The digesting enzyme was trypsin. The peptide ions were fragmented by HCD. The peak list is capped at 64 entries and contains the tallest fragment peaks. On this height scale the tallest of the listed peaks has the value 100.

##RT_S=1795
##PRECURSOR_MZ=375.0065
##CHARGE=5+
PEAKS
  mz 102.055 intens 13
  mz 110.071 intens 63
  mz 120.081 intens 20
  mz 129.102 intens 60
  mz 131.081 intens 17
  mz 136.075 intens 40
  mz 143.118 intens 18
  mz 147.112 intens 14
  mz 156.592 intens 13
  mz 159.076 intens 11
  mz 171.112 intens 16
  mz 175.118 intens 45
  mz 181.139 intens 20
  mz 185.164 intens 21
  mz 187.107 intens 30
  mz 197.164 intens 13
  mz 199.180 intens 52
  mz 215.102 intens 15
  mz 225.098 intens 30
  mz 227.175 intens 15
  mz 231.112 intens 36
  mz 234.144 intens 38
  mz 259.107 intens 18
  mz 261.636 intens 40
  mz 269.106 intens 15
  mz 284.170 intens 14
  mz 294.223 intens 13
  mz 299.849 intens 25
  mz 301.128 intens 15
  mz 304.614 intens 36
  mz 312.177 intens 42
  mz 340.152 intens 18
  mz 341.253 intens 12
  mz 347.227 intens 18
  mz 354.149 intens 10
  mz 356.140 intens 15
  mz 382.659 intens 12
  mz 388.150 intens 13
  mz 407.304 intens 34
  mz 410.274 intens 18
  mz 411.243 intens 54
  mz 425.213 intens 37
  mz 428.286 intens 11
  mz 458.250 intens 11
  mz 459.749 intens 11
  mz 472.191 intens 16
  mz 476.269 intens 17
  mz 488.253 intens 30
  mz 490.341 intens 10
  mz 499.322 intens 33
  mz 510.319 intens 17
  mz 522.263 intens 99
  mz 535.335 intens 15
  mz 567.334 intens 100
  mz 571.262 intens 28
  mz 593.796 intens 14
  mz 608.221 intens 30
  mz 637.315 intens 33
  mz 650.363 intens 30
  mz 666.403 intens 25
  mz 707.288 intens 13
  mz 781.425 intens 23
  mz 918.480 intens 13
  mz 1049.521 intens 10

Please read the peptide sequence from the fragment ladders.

Since the precursor at m/z 375.0065 has charge 5+, its neutral mass is 1869.996 Da.

Beginning at water plus a proton (19.018), read the y ions from the C-terminus:
y1 175.118: +156.100 = R
y2 312.177: +137.059 = H
y3 411.243: +99.066 = V
y4 510.319: +99.076 = V
y5 567.334: +57.015 = G
y6 666.403: +99.069 = V
y7 781.425: +115.022 = D
y8 918.480: +137.055 = H
y9 1049.521: +131.041 = M
From: last y ion; to: whole peptide (MH+); difference: 821.48 = an unresolved gap

b series | from N-terminus | start H+ (1.007):
b ion 341.253: +340.246 = an unresolved gap
b ion 428.286: +87.033 = S
b ion 499.322: +71.036 = A

Given the precursor mass, the b ion at 499.322 and the y ion at 1049.521 break bonds that are 323.17 apart: an unresolved gap

What the steps support is (340.246 Da)SA(323.17 Da)MHDVGVVHR; they leave the rest open.

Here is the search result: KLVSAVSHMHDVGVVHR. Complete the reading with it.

340.246 Da is KLV, whose residues add up to 340.247.
323.17 Da is VSH, whose residues add up to 323.159.
Whole peptide: calculated 1870.000 Da, measured 1869.996.

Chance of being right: 99%
Labelled peaks:
  110.071 imm(H)
  156.592 y(2)++
  175.118 y(1)
  284.170 y(5)++
  312.177 y(2)
  341.253 b(3)
  356.140 internal SHM
  410.274 b(4)-H2O
  411.243 y(3)
  425.213 y(11)+++
  428.286 b(4)
  459.749 y(8)++
  499.322 b(5)
  510.319 y(4)
  567.334 y(5)
  593.796 y(10)++
  637.315 y(11)++
  666.403 y(6)
  781.425 y(7)
  918.480 y(8)
  1049.521 y(9)